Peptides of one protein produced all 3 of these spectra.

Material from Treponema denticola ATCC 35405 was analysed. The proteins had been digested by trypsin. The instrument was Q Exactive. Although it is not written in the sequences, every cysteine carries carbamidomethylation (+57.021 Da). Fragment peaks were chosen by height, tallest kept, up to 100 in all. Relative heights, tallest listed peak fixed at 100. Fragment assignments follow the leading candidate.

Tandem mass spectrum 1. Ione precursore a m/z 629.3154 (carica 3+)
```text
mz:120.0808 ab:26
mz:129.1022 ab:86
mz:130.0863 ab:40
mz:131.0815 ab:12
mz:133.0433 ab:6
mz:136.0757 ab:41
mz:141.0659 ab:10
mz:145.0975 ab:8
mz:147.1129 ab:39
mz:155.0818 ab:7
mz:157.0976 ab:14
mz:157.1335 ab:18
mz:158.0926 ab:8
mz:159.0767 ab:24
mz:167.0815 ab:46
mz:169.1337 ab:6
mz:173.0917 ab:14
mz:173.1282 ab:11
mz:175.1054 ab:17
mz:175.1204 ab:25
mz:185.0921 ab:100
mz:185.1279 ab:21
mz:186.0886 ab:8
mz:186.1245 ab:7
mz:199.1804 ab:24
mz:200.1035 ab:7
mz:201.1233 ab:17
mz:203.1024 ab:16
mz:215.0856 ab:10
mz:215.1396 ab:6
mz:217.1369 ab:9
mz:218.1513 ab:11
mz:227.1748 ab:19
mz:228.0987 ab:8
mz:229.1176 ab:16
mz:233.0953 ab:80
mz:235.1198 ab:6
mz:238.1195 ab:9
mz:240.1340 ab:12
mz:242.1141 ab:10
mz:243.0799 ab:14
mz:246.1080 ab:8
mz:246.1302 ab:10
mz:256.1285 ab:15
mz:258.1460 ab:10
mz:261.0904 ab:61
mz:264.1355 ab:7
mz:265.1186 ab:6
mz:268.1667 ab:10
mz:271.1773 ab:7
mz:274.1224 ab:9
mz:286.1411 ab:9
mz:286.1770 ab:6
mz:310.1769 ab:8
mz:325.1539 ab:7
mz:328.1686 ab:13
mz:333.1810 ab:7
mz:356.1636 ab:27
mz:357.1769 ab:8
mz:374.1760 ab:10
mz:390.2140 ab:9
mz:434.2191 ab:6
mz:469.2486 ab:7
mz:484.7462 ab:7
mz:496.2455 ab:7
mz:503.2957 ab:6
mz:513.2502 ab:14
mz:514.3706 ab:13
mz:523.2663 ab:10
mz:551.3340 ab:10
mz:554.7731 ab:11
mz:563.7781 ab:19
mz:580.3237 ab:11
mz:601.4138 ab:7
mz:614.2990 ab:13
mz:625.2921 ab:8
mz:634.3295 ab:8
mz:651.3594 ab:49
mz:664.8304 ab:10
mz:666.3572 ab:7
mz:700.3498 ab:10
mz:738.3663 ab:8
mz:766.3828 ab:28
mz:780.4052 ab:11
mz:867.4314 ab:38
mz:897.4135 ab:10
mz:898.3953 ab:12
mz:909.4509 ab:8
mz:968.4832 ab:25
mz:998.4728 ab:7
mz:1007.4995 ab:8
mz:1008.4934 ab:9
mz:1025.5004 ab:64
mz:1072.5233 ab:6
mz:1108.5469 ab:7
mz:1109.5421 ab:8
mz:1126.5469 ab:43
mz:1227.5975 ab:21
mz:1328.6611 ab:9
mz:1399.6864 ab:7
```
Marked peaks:
ion	m/z
y1 +K	147.1129
y2 +Y	310.1769
y4 +NR	580.3237
y5 +A	651.3594
y6 +D	766.3828
y7 +T	867.4314
y7^2	434.2191
y8 +T	968.4832
y8^2	484.7462
y9 +G	1025.5004
y9^2	513.2502
y10 +T	1126.5469
y10^2	563.7781
y11 +T	1227.5975
y11^2	614.2990
y12 +T	1328.6611
y12^2	664.8304
y13 +A	1399.6864
y13^2	700.3498
b2 +EM	261.0904
b3 +I	374.1760
y1-18	129.1022
y1-17	130.0863
y5-17	634.3295
y9-18	1007.4995
y9-17	1008.4934
y10-18	1108.5469
y10-17	1109.5421
y10-18^2	554.7731
b2-18	243.0799
b3-18	356.1636
b4-18	469.2486
a2	233.0953
TG-28 internal	131.0815
TG-18 internal	141.0659
AT-28 internal	145.0975
AT-18 internal	155.0818
LA-28 internal	157.1335
AN-28 internal	158.0926
TG internal	159.0767
AT internal	173.0917
TT-18 internal	185.0921
LA internal	185.1279
AN internal	186.0886
IL-28 internal	199.1804
TT internal	203.1024
IL internal	227.1748
LAT-18 internal	268.1667
LAT internal	286.1770
immonium Y	136.0757
Proposed peptide: EMILATTTGTTDANRYK
Assignment confidence: high, 99%

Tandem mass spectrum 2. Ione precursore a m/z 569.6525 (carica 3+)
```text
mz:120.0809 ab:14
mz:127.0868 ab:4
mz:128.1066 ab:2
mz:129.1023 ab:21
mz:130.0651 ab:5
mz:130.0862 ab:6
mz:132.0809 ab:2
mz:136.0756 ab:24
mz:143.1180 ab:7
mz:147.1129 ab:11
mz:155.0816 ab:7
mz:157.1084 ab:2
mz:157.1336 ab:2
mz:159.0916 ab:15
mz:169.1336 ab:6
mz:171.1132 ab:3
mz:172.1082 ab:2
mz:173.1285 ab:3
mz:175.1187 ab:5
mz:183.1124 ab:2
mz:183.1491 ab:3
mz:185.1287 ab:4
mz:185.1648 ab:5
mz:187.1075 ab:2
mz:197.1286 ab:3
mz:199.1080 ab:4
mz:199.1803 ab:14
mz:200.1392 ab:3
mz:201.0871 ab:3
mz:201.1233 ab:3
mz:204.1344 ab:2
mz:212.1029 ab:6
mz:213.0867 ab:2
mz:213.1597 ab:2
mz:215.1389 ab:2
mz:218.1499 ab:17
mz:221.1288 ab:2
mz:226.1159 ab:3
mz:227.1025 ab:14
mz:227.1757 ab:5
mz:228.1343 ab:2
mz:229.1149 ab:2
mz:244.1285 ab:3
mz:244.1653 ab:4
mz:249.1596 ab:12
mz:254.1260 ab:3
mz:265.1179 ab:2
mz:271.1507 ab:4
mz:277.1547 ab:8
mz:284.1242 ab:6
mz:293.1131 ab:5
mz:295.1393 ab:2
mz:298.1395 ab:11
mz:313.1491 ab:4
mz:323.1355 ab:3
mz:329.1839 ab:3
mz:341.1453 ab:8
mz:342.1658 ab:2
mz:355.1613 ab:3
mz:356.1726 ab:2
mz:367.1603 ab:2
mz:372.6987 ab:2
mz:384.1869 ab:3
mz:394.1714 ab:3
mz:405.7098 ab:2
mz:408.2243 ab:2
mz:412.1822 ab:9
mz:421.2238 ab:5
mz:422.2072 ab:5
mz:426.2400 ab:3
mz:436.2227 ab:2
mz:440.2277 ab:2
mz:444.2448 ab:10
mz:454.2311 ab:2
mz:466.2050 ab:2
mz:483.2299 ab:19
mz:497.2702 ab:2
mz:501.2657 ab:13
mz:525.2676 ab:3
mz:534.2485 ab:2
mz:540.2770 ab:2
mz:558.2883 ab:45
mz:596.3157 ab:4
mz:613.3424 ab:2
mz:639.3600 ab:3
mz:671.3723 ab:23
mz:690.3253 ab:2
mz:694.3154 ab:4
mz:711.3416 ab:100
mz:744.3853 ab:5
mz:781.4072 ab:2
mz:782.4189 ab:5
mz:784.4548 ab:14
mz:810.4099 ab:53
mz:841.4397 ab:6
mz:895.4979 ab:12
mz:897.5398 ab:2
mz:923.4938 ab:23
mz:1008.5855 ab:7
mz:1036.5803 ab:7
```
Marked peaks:
ion	m/z
y1 +K	147.1129
y2 +A	218.1499
y4 +PE	444.2448
y5 +G	501.2657
y6 +G	558.2883
y7 +I	671.3723
y8 +L	784.4548
y9 +I	897.5398
b2 +RN	271.1507
b4 +PD	483.2299
b5 +L	596.3157
b6 +D	711.3416
b6^2	356.1726
b7 +V	810.4099
b7^2	405.7098
b8 +I	923.4938
b9 +L	1036.5803
y1-18	129.1023
y1-17	130.0862
y2-18	200.1392
y2-17	201.1233
y3-18	329.1839
y6-18	540.2770
b2-17	254.1260
b4-17	466.2050
b6-17	694.3154
a7	782.4189
a8	895.4979
a9	1008.5855
GP-28 internal	127.0868
IG-28 internal	143.1180
GP internal	155.0816
IG internal	171.1132
VI-28 internal	185.1648
PE-28 internal	199.1080
IL-28 internal	199.1803
EA internal	201.0871
NP internal	212.1029
PD internal	213.0867
VI internal	213.1597
PE internal	227.1025
IL internal	227.1757
IGG internal	228.1343
GPE internal	284.1242
PEA internal	298.1395
GGPE internal	341.1453
GPEA internal	355.1613
Proposed peptide: RNPDLDVILIGGPEAK
Assignment confidence: high, 99%

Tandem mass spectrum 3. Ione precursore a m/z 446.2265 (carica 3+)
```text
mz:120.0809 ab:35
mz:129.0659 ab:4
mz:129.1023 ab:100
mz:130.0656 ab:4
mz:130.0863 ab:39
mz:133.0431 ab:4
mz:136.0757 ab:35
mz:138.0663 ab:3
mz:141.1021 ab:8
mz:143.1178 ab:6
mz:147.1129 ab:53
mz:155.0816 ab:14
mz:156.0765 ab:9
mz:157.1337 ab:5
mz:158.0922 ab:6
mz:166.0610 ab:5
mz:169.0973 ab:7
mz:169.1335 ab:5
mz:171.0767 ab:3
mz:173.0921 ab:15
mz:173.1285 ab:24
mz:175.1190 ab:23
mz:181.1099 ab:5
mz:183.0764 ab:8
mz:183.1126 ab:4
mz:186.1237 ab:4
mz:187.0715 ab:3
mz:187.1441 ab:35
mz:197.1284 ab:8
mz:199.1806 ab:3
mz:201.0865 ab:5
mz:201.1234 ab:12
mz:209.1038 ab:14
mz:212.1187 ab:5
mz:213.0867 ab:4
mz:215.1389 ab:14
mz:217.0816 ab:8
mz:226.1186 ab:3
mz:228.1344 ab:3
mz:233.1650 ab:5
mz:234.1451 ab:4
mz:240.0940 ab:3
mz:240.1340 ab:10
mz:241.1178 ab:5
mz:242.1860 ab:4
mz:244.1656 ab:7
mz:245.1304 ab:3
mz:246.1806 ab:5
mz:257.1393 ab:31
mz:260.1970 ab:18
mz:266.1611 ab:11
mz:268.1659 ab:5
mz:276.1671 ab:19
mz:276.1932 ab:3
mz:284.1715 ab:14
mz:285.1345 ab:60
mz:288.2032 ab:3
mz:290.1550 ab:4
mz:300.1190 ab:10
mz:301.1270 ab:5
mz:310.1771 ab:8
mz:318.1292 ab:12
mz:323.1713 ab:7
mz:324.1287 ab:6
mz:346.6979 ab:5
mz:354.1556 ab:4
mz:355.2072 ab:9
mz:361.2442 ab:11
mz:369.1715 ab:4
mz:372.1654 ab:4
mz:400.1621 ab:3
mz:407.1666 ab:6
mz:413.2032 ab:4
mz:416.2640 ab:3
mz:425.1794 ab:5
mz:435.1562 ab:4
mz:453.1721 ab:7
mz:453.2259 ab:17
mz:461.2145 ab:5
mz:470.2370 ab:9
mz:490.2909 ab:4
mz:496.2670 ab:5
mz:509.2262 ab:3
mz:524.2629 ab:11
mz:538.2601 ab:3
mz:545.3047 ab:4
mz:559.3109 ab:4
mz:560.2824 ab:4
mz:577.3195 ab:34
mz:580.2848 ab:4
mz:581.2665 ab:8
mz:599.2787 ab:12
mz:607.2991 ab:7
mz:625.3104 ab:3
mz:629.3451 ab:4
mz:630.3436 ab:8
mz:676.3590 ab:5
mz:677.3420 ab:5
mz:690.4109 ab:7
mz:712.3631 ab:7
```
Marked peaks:
ion	m/z
y1 +K	147.1129
y2 +H	284.1715
y3 +A	355.2072
y4 +D	470.2370
y5 +E	599.2787
y6 +L	712.3631
b2 +HF	285.1345
b4 +PA	453.2259
b5 +A	524.2629
b6 +T	625.3104
y1-18	129.1023
y1-17	130.0863
y2-18	266.1611
y5-18	581.2665
b6-18	607.2991
a2	257.1393
a5	496.2670
PAA internal	240.1340
DAH internal	324.1287
EDAH internal	453.1721
immonium F	120.0809
Proposed peptide: HFPAATLEDAHK
Assignment confidence: high, 99%

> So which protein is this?
Glycine reductase complex protein GrdD (grdD, Q73R52).

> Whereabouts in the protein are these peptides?
RNPDLDVILIGGPEAK (53-68), HFPAATLEDAHK (72-83), EMILATTTGTTDANRYK (122-138).

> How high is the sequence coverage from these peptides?
Of the 384 residues in the protein, the peptides cover 45, or 12%.